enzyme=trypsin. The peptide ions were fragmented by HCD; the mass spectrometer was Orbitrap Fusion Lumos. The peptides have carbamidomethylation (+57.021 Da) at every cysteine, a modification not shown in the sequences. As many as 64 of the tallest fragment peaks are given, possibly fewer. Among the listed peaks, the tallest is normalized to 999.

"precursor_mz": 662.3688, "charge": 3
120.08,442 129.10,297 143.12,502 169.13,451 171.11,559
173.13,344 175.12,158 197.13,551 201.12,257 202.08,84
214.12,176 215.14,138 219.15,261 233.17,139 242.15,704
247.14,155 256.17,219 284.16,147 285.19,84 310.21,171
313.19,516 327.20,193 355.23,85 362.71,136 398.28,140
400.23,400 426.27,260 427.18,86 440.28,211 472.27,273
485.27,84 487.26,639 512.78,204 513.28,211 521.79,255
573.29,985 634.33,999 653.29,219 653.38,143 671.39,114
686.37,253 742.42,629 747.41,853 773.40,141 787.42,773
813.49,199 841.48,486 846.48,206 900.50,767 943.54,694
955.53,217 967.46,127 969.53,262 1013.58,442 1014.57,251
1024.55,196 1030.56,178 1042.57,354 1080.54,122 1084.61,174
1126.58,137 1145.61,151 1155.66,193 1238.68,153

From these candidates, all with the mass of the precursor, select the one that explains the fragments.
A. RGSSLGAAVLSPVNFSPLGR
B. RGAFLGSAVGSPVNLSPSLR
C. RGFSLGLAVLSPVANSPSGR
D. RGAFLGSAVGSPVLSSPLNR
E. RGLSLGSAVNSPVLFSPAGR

E
A count of matched b and y ions gives 2 for A, 1 for B, 2 for C, 1 for D and 16 for E.

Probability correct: 99%
Explained peaks:
120.08	immonium F
143.12	int(GL-CO)
169.13	int(PV-CO)
171.11	int(GL)
173.13	int(LS-CO)
175.12	y1
197.13	int(PV)
201.12	int(LS)
202.08	int(NS)
214.12	int(VN)
284.16	int(SPV)
310.21	int(PVL)
362.71	b8-H2O++
400.23	y4
472.27	y9++
487.26	y5
512.78	b11-H2O++
513.28	b11-NH3++
521.79	b11++
634.33	y6
653.38	b7-H2O
671.39	b7
742.42	b8
747.41	y7
813.49	a9
841.48	b9
846.48	y8
943.54	y9
955.53	b10
1014.57	a11
1024.55	b11-H2O
1030.56	y10
1042.57	b11
1238.68	b13